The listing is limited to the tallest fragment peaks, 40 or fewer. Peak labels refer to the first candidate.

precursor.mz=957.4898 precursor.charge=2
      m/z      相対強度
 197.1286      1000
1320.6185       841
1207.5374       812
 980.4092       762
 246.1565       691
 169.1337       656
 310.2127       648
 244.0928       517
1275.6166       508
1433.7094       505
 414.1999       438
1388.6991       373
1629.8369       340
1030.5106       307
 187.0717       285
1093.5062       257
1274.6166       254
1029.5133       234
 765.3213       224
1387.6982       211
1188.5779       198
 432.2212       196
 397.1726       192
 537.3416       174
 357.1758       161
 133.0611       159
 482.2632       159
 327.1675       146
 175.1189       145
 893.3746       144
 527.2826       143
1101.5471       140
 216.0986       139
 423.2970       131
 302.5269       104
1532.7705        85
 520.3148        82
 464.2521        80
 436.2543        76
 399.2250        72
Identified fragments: 1029.5133 [y9], 1274.6166 [y12 +SSA], 1387.6982 [y13 +I], 244.0928 [b2 +DQ], 357.1758 [b3 +L], 414.1999 [b4 +G], 527.2826 [b5 +I], 397.1726 [b4-NH3], 216.0986 [a2]
Sequence: DQLGIISSAPEVEELADK
Estimated confidence: fairly confident
Next best: nothing close
Modified residues: none; Molecular formula: C82H136N20O32; Mass error: +1.1 ppm; Cleavages seen: 6 of 17; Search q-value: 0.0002; Residues the ladder does not order: D1-Q2, S7-A9, P10-K18

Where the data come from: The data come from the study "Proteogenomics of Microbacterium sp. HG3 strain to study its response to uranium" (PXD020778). Source organism: Microbacterium sp. The sample: strain: HG3. The proteins had been digested by trypsin. The spectra were recorded on Q Exactive HF.